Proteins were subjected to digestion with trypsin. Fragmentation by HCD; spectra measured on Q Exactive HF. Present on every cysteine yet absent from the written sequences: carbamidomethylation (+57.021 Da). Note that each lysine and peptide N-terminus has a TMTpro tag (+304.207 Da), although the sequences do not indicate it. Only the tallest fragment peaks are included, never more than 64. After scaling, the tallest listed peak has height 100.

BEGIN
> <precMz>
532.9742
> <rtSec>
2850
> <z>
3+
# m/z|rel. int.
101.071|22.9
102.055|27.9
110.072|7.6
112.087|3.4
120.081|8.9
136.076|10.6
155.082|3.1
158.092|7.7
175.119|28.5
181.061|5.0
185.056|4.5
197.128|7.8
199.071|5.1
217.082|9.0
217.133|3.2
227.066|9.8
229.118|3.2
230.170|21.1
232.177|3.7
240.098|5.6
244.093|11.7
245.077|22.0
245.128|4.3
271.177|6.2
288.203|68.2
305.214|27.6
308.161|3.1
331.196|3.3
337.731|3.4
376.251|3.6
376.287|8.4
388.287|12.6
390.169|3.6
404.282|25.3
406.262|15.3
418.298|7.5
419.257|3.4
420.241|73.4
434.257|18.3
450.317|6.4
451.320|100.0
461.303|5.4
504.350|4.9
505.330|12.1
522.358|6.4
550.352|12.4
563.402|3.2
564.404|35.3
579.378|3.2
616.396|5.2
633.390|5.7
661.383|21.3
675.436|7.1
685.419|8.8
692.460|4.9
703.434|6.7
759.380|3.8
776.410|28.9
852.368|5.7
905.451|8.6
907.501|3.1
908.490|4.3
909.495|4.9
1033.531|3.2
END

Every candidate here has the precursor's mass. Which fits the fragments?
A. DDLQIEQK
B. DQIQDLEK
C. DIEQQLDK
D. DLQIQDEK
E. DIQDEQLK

(E)
How many b and y ions match? 4 for A, 3 for B, 2 for C, 3 for D and 7 for E.

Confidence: 0.99
What each peak is: 101.071 is imm(Q), 102.055 is imm(E), 305.214 is whole tag, 420.241 is b1, 451.320 is y1, 505.330 is a2, 564.404 is y2, 633.390 is a3, 661.383 is b3, 675.436 is y3-NH3, 692.460 is y3, 759.380 is b4-NH3, 776.410 is b4, 905.451 is b5